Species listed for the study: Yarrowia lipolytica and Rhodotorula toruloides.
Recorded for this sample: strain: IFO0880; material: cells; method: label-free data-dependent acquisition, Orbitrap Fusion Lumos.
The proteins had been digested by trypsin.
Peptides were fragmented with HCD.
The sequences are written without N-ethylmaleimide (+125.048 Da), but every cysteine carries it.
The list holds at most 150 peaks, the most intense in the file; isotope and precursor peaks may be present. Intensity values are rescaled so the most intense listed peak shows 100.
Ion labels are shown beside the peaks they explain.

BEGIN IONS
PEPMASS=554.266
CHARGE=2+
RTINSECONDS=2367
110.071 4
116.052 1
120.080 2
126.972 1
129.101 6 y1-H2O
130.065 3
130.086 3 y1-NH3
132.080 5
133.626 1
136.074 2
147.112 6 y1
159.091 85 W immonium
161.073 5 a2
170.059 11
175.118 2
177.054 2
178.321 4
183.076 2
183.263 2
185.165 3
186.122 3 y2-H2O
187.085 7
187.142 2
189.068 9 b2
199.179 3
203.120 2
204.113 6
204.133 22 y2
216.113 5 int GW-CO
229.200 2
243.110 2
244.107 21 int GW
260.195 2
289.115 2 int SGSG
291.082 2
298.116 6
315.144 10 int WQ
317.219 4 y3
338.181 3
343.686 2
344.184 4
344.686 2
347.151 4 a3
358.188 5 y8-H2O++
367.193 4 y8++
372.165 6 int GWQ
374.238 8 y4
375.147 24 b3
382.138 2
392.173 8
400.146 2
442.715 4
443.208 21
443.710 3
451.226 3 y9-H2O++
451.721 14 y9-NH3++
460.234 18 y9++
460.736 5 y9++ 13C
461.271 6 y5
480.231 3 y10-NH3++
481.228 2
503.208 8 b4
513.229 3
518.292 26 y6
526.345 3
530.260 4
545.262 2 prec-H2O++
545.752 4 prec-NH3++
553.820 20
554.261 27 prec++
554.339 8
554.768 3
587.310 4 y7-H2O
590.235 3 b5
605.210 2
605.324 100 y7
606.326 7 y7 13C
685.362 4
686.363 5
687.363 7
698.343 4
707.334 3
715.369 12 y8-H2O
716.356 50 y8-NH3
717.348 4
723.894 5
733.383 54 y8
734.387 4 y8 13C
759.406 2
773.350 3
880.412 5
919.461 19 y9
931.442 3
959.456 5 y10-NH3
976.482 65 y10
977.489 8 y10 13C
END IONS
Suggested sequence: MGWQSGSGLGK, 0.99
PTMs: none; Matched intensity: 76%; Backbone bonds with an ion: 10 of 10; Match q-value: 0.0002; Order not shown by the fragments: none